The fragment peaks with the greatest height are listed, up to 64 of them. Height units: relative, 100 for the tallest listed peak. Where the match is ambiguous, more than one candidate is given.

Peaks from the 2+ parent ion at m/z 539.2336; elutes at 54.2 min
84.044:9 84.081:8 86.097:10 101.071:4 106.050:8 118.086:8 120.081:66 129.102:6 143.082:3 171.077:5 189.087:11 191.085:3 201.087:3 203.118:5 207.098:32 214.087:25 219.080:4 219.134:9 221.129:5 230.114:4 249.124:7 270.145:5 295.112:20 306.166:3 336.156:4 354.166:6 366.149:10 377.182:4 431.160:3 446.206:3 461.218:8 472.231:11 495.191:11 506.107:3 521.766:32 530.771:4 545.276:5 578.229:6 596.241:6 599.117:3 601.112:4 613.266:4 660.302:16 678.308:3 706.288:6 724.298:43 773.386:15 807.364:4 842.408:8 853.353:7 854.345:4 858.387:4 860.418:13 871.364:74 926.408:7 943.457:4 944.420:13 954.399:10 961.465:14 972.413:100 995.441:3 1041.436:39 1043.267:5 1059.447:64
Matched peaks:
84.044  immonium E-18
101.071  immonium Q
106.050  y1
120.081  immonium F
189.087  y2-18
191.085  internal M[Oxidation]A-28
201.087  internal AE
207.098  y2
219.080  internal M[Oxidation]A
221.129  internal FT-28
230.114  internal TQ
249.124  internal FT
295.112  b2
336.156  y3-18
354.166  y3
366.149  b3
377.182  internal TQF
495.191  b4
578.229  b5-18
596.241  b5
660.302  b6-64
706.288  b6-18
724.298  b6
807.364  b7-64
853.353  b7-18
854.345  b7-17
871.364  b7
944.420  a8
954.399  b8-18
972.413  b8
Match: FM[Oxidation]AETQFTS 99%
Mods: oxidation on M2; Formula: C47H68N10O17S; Calculated mass: 1076.4485 Da; Error: +3.9 ppm; Matched intensity: 59%; Bond coverage: 7 of 8; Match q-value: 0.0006; From protein: Caprin-1 (CAPRIN1, Q14444); Protein positions: 299-307; Protein's organism: Homo sapiens; Precursor neutral mass: 1076.453 Da

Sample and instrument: organism=Homo sapiens. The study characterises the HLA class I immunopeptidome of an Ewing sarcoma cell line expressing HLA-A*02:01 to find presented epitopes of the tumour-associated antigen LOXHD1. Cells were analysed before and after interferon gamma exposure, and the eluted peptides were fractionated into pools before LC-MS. Sample details: run type: fraction series; strain: SK-N-MC expressing HLA-A*02:01; material: cells; health: Ewing sarcoma; treatment: untreated; extract: HLA class I peptides (bb7.2 immunoprecipitation); fraction: 7. Undigested sample; no protease applied. Measurements were performed with Orbitrap Fusion as the instrument.